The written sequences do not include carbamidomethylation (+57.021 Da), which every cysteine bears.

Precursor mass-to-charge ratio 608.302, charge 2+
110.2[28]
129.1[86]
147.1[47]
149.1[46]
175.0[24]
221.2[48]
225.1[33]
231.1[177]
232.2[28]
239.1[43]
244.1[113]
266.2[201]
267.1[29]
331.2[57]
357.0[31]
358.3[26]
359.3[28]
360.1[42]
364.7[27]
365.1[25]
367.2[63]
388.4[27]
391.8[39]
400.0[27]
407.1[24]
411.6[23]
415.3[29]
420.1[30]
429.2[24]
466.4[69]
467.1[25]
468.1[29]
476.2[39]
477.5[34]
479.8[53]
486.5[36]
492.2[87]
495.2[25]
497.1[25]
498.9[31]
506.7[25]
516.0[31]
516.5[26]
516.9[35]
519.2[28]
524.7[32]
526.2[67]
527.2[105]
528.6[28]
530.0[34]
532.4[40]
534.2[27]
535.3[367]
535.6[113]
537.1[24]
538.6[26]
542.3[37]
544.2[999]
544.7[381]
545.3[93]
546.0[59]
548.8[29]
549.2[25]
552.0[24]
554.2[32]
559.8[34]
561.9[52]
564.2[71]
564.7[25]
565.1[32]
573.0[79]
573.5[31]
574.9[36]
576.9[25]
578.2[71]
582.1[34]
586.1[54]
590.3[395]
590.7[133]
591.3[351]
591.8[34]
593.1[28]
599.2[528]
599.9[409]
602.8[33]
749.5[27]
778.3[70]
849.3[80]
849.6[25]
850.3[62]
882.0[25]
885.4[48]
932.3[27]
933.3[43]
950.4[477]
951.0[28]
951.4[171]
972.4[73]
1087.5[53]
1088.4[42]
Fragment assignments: 129.1 y1-18; 147.1 y1; 244.1 y2; 266.2 b2; 331.2 y3; 367.2 b3; 420.1 b4-18; 535.3 b11^2+ or y11-18^2+; 544.2 y11^2+; 564.2 b6-18; 599.2 precursor-18^2+; 778.3 y8; 849.3 y9; 885.4 b9; 950.4 y10; 972.4 b10; 1087.5 y11; 1088.4 y11 iso1
Leading candidate: KHTASGSSESPK
Estimated probability: 99%
Competing matches: none found
Modifications: none; Molecular formula: C49H82N16O20; Backbone bonds with an ion: 7 of 11; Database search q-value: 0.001; Source protein: Chromosome alignment-maintaining phosphoprotein 1 (Champ1, Q8K327)

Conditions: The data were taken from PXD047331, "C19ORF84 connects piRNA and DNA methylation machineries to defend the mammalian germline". Source organism: Mus musculus. Protein digestion was performed with trypsin. The measurements used Orbitrap Fusion Lumos as the mass spectrometer and HCD for fragmentation. Low-resolution MS/MS; allow 0.5 m/z on fragment masses.